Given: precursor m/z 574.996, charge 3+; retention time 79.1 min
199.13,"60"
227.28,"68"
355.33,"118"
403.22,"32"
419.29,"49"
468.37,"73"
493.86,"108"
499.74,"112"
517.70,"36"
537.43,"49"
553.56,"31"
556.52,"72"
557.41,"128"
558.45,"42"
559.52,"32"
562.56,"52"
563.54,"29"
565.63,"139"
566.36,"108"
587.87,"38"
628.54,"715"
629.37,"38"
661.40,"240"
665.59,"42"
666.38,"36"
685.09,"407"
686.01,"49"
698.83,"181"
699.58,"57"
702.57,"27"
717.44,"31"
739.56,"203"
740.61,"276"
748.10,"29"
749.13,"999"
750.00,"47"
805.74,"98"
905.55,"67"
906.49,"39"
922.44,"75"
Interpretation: ILQIPQQEEIDIKR
Conf.: very likely
Mods: none; Elemental formula: C76H131N21O24; Theoretical neutral mass: 1721.9676 Da; Bonds covered: 5 of 13; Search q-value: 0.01; Stretches of unproven order: Q6-R14
Annotated peaks: 227.28 b2 | 355.33 b3 | 468.37 b4 | 493.86 y12-H2O³⁺ | 499.74 y12³⁺ | 565.63 b5 | 587.87 b10-H2O²⁺ | 628.54 y10²⁺ | 685.09 y11²⁺ | 749.13 y12²⁺ | 805.74 y13²⁺

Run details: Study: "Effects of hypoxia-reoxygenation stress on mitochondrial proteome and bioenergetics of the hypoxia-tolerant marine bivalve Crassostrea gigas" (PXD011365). The sample analysed here came from Magallana gigas. Recorded for this sample: material: gill mitochondria; extract: phosphoprotein-enriched mitochondrial proteins. Peptides were generated by digestion with trypsin. Fragmentation | CID. The fragment scans are low resolution (about ±0.5 m/z).